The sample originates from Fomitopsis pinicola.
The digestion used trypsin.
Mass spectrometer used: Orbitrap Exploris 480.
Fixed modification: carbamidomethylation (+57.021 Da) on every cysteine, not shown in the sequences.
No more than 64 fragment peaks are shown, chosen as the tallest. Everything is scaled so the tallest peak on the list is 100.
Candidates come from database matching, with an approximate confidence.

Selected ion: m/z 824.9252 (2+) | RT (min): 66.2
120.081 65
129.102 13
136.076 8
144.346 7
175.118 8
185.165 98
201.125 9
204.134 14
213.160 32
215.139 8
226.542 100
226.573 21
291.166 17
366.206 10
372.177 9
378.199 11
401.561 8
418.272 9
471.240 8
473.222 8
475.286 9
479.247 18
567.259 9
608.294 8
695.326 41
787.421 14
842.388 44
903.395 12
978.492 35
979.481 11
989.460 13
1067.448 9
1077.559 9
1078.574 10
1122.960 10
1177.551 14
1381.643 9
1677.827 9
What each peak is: 120.08 = imm F, 978.49 = y10+, 129.10 = y1-H2O+, 475.29 = y5+, 201.13 = b2+, 418.27 = y4+, 1077.56 = y11+
What it could be:
1. VTLEEVGPFSDGTAVK: 90%
Theoretical neutral mass: 1647.8356 Da
Precursor error: +0.2 ppm
Bond coverage: 5 of 15
From protein: Threonine dehydratase (FOMPIDRAFT_1113583, S8EK27)
Protein positions: 257-272
Residues the ladder does not order: V1-T2, L3-E5, G7-D11, T13-K16